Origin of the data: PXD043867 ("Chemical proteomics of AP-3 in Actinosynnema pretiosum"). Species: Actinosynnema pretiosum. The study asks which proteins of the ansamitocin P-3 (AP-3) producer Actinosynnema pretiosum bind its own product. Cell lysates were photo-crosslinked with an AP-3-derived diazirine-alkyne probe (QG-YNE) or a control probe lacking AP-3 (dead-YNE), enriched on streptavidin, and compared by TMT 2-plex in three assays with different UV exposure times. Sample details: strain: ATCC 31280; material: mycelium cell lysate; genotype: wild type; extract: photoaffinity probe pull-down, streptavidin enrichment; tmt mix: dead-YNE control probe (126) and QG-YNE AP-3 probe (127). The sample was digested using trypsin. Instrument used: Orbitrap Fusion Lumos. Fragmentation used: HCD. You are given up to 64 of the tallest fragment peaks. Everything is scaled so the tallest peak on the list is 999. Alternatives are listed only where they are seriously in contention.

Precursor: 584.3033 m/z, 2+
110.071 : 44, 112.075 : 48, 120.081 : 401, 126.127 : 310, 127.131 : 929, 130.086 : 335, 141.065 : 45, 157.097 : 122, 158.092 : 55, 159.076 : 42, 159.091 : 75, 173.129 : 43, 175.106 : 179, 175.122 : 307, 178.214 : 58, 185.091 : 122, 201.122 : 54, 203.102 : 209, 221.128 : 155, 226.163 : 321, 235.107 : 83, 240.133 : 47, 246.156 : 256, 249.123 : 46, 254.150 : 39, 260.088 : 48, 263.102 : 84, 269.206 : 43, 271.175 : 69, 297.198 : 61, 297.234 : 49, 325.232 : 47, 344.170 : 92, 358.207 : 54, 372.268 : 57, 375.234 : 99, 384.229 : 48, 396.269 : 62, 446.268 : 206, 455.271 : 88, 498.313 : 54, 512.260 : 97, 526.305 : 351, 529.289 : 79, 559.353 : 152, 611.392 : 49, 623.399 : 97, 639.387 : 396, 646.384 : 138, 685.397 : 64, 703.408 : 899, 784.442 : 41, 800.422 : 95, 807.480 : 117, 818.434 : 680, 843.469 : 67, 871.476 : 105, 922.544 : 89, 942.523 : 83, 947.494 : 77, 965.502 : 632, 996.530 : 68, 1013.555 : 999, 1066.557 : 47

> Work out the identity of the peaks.
175.122 → y1 +R
375.234 → y3 +SL
446.268 → y4 +A
559.353 → y5 +L
646.384 → y6 +S
703.408 → y7 +G
818.434 → y8 +D
965.502 → y9 +F
1066.557 → y10 +T
203.102 → b2 +TT
158.092 → y1-NH3
271.175 → y2-NH3
358.207 → y3-NH3
685.397 → y7-H2O
800.422 → y8-H2O
947.494 → y9-H2O
185.091 → b2-H2O
175.106 → a2
141.065 → int(AS-H2O)
159.076 → int(AS)
173.129 → int(SL-CO)
201.122 → int(SL)
221.128 → int(TF-CO)
235.107 → int(FD-CO)
249.123 → int(TF)
260.088 → int(DGS)
263.102 → int(FD)
120.081 → F immonium

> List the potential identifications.
TTFDGSLASLR, confident, 99%